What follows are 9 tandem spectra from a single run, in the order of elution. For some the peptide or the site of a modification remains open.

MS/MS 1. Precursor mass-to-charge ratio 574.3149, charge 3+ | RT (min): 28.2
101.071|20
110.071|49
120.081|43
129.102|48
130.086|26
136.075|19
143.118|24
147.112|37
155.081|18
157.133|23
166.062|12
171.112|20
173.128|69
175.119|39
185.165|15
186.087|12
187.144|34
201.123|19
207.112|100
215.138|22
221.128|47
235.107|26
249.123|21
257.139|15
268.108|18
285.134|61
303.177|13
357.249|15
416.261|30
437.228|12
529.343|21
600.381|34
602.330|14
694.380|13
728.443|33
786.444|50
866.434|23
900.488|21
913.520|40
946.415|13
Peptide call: FHTIVISTQHAEPLK
Assignment confidence: more likely than not, 65%
Next best: another sequence or form, less likely, 35%
Neutral mass: 1719.923 Da
Fragment assignments:
| m/z | ion |
|---|---|
| 285.134 | b2 |
| 110.071 | Imm-H |
| 129.102 | y1-H2O |
| 120.081 | Imm-F |
| 147.112 | y1 |
| 130.086 | y1-NH3 |
| 101.071 | Imm-Q |
| 357.249 | y3 |
| 257.139 | a2 |
| 694.380 | y6 |

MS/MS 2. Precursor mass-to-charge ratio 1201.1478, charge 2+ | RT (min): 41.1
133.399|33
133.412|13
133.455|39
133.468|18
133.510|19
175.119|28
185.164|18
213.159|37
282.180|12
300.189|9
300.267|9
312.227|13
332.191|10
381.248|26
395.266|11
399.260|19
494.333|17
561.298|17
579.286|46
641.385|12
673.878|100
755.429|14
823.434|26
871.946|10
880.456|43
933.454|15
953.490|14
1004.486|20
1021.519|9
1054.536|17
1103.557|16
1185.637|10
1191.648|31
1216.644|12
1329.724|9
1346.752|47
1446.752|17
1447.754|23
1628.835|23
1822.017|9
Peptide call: VIVSIENPSDIIVASQRPYGSR isolated at M+1
Assignment confidence: highly likely, 90%
Next best: none
Chemical formula: C105H174N30O34 | Neutral mass: 2400.281 Da (M+1 peak)
Fragment assignments:
| m/z | ion |
|---|---|
| 673.878 | y12(2+) |
| 1346.752 | y12 |
| 579.286 | y5 |
| 880.456 | y16(2+) |
| 213.159 | b2 |
| 1191.648 | parent-H2O(2+) |
| 175.119 | y1 |
| 381.248 | b4-H2O |
| 823.434 | y15(2+) |
| 1628.835 | y15-NH3 |
| 1004.486 | y9-NH3 |
| 399.260 | b4 |
| 185.164 | a2 |
| 1054.536 | b10 |
| 494.333 | b5-H2O |
| 1103.557 | y10-NH3 |
| 933.454 | y8-NH3 |
| 755.429 | b7 |
| 312.227 | b3 |
| 282.180 | int(IVS-H2O) |
| 641.385 | b6 |
| 1216.644 | y11-NH3 |
| 871.946 | y16-NH3(2+) |
| 1822.017 | b17 |
| 1329.724 | y12-NH3 |
| 300.189 | int(IVS) |
| 1021.519 | y9 |

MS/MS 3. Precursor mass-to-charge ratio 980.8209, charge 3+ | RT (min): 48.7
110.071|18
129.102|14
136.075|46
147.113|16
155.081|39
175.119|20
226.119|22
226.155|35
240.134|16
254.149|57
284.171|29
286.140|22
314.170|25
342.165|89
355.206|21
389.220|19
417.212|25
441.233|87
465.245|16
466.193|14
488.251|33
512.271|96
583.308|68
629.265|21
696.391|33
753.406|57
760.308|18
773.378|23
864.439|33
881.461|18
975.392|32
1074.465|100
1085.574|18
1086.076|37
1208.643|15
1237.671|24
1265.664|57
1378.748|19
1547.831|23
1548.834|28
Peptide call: VDHNYMTNVPGVYAIGDIVQGPMLAHK isolated at M+1
Assignment confidence: almost certain, 99%
Next best: none
Chemical formula: C131H203N35O38S2 | Neutral mass: 2939.441 Da (M+1 peak)
Fragment assignments:
| m/z | ion |
|---|---|
| 1074.465 | b9 |
| 441.233 | y8(2+) |
| 254.149 | int(VPG) |
| 1265.664 | y12 |
| 753.406 | y7 |
| 136.075 | Imm-Y |
| 155.081 | int(PG) |
| 696.391 | y6 |
| 864.439 | y8-NH3 |
| 488.251 | int(PGVYA) |
| 975.392 | b8 |
| 284.171 | y2 |
| 417.212 | int(PGVY) |
| 286.140 | int(IGD) |
| 629.265 | b5 |
| 355.206 | y3 |
| 1378.748 | y13 |
| 760.308 | b6 |
| 110.071 | Imm-H |
| 881.461 | y8 |
| 147.113 | y1 |
| 1208.643 | y11 |
| 129.102 | y1-H2O |

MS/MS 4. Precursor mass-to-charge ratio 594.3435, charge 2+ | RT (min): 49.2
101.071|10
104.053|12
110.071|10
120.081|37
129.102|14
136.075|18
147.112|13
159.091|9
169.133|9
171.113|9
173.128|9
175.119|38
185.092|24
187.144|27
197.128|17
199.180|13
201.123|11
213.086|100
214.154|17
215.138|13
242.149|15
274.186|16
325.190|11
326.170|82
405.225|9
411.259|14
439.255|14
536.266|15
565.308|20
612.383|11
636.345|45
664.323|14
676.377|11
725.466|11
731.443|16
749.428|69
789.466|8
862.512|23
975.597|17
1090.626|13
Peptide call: PDLILASFVGR
Assignment confidence: almost certain, 99%
Next best: none
Chemical formula: C55H90N14O15 | Precursor mass error: +1.2 ppm | Neutral mass: 1186.672 Da
Fragment assignments:
| m/z | ion |
|---|---|
| 213.086 | b2 |
| 326.170 | b3 |
| 749.428 | y7 |
| 636.345 | y6 |
| 175.119 | y1 |
| 120.081 | Imm-F |
| 185.092 | a2 |
| 862.512 | y8 |
| 565.308 | y5 |
| 975.597 | y9 |
| 411.259 | a4 |
| 439.255 | b4 |
| 1090.626 | y10 |

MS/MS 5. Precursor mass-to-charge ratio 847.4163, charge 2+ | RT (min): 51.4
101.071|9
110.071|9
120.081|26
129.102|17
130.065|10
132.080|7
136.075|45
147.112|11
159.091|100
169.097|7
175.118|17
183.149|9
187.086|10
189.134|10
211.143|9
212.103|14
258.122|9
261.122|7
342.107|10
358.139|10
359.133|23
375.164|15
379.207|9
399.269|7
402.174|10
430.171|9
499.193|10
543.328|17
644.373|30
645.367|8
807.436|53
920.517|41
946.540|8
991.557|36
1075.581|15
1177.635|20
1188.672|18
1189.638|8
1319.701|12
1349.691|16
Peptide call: SAWGDWALYTASPLR
Assignment confidence: almost certain, 99%
Next best: none
Chemical formula: C79H112N20O22 | Precursor mass error: -4.7 ppm | Neutral mass: 1692.818 Da
Fragment assignments:
| m/z | ion |
|---|---|
| 159.091 | Imm-W |
| 807.436 | y7 |
| 136.075 | Imm-Y |
| 920.517 | y8 |
| 991.557 | y9 |
| 644.373 | y6 |
| 359.133 | int(WGD) |
| 1177.635 | y10 |
| 175.118 | y1 |
| 543.328 | y5 |
| 1349.691 | y12 |
| 499.193 | b5-H2O |
| 402.174 | b4 |
| 211.143 | int(PL) |
| 430.171 | int(AWGD) |
| 258.122 | int(AW) |
| 183.149 | int(PL-CO) |

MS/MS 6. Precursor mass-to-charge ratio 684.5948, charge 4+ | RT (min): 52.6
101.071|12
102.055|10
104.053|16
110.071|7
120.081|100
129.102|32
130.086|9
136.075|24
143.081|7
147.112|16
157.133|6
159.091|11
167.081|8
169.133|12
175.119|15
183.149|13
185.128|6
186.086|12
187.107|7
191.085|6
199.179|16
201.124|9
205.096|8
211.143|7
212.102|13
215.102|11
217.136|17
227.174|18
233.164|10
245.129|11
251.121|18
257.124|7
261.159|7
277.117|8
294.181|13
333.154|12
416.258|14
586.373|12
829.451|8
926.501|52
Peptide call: IMMNVGNPSAAFEFGQIPNEGIGLAR isolated at M+2
Assignment confidence: about even, 55%
Next best: another sequence or form, about even, 45%
Neutral mass: 2734.350 Da (M+2 peak)
Fragment assignments:
| m/z | ion |
|---|---|
| 120.081 | Imm-F |
| 926.501 | y9 |
| 217.136 | a2 |
| 104.053 | Imm-M |
| 175.119 | y1 |
| 416.258 | y4 |
| 212.102 | int(NP) |
| 183.149 | int(IP-CO) |
| 186.086 | int(GQ) |
| 333.154 | int(FGQ) |
| 101.071 | Imm-Q |
| 586.373 | y6 |
| 245.129 | b2 |
| 102.055 | Imm-E |
| 277.117 | int(FE) |
| 829.451 | y8 |
| 205.096 | int(FG) |
| 211.143 | int(IP) |
| 143.081 | int(AA) |
| 157.133 | int(LA-CO) |
| 185.128 | int(LA) |

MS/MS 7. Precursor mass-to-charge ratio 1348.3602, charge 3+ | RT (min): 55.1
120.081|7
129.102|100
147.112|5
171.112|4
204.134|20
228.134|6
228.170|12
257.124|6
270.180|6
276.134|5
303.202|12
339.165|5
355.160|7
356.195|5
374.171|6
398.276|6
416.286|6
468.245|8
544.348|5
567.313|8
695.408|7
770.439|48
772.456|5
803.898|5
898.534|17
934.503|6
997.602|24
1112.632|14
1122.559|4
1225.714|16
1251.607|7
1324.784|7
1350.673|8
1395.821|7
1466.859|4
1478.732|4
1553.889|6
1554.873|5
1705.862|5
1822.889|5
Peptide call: LGVKPFEYGMEVQQVFQDGSTFSAAVLDVKPEQLVGK isolated at M+2
Assignment confidence: more likely than not, 80%
Next best: LGVKPFEYGMEVQQVFQ(deam)DGSTFSAAVLDVKPEQLVGK isolated at M+1, less likely, 20%
Deamidation and a 13C precursor both add about 1 Da.
Neutral mass: 4042.059 Da (M+2 peak)
Fragment assignments for the first candidate:
| m/z | ion |
|---|---|
| 129.102 | y1-H2O |
| 770.439 | y7 |
| 997.602 | y9 |
| 204.134 | y2 |
| 898.534 | y8 |
| 1225.714 | y11 |
| 1112.632 | y10 |
| 303.202 | y3 |
| 228.170 | int(VK) |
| 567.313 | int(PEQLV) |
| 468.245 | int(PEQL) |
| 1350.673 | b12 |
| 355.160 | int(PEQ) |
| 1324.784 | y12 |
| 1395.821 | y13 |
| 120.081 | Imm-F |
| 1251.607 | b11 |
| 257.124 | int(QQ) |
| 374.171 | int(PFE) |
| 1553.889 | y15 |
| 934.503 | b8 |
| 416.286 | y4 |
| 228.134 | int(VQ) |
| 270.180 | b3 |
| 398.276 | b4 |
| 803.898 | b14(2+) |
| 356.195 | int(VQQ) |
| 1705.862 | b15 |
| 276.134 | int(FQ) |
| 544.348 | y5 |
| 147.112 | y1 |
| 1478.732 | b13 |
| 1466.859 | y14 |
| 1122.559 | b10 |
| 171.112 | b2 |

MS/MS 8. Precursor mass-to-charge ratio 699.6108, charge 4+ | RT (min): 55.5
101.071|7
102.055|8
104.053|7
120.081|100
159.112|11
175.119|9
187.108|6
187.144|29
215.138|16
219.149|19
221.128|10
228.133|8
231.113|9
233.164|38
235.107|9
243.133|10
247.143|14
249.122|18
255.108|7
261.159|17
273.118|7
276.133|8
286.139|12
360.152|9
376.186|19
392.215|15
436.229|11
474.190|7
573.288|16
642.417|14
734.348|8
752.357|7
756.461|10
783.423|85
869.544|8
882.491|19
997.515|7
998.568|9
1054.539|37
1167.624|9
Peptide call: FLDFQTIGTNLEFTIGDVPLHNFR isolated at M+1
Assignment confidence: highly likely, 90%
Next best: none
Chemical formula: C130H192N32O37 | Neutral mass: 2794.414 Da (M+1 peak)
Fragment assignments:
| m/z | ion |
|---|---|
| 120.081 | Imm-F |
| 783.423 | y6 |
| 233.164 | a2 |
| 1054.539 | y9 |
| 187.144 | int(TI-CO) |
| 882.491 | y7 |
| 376.186 | b3 |
| 249.122 | int(FT) |
| 261.159 | b2 |
| 215.138 | int(TI) |
| 573.288 | y4 |
| 392.215 | y6(2+) |
| 286.139 | int(IGD) |
| 436.229 | y3 |
| 243.133 | int(LE) |
| 221.128 | int(FT-CO) |
| 1167.624 | y10 |
| 231.113 | int(FT-H2O) |
| 175.119 | y1 |
| 276.133 | int(FQ) |
| 228.133 | int(NL) |
| 102.055 | Imm-E |
| 734.348 | b6-H2O |
| 101.071 | Imm-Q |
| 255.108 | int(GTN-H2O) |
| 997.515 | y8 |
| 273.118 | int(GTN) |
| 752.357 | b6 |

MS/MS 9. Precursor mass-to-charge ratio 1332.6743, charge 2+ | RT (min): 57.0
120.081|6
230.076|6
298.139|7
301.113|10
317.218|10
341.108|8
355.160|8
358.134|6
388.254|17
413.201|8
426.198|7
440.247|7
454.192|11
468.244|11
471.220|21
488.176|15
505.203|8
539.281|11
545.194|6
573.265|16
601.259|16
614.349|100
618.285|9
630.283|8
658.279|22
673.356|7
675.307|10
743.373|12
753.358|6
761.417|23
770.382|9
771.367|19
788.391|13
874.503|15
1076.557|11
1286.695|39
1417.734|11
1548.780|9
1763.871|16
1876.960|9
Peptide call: no confident match
Neutral mass: 2663.334 Da

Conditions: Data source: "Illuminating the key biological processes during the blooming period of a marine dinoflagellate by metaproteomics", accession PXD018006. The sample was sourced from Prorocentrum donghaiense. Sample conditions: material: cells (field phytoplankton); setting: coastal sea, dinoflagellate bloom area; extract: tryptic peptides, high-pH reversed-phase fraction. Digestion of the proteins employed trypsin. The peptide ions were fragmented by HCD; the mass spectrometer was Q Exactive HF.